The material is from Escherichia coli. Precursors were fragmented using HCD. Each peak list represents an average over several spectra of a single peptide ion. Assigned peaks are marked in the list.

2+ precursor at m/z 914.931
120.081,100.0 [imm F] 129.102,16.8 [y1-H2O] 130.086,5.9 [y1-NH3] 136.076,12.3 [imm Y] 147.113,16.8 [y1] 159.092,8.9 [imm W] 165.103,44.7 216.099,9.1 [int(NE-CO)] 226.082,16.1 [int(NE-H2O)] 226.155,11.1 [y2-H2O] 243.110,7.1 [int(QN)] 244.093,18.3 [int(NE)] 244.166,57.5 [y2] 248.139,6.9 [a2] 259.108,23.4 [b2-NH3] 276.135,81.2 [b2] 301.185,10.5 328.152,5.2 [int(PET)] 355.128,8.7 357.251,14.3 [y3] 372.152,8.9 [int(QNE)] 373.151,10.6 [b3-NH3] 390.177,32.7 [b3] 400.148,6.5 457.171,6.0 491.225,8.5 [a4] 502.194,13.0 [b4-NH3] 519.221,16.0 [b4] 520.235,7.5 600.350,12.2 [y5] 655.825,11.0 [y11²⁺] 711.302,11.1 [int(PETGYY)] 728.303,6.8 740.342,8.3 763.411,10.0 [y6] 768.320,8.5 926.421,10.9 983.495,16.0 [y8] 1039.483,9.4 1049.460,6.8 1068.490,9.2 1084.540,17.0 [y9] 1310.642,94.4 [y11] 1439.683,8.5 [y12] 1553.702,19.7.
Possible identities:
  FQNEPETGYYGWLPK (almost certain, 99%)
Mods: none
Molecular formula: C87H117N19O25
Calculated monoisotopic mass: 1827.8468 Da
Matched intensity: 81%
Protein: Ferrichrome outer membrane transporter/phage receptor (fhuA, P06971)
Taxon: Escherichia coli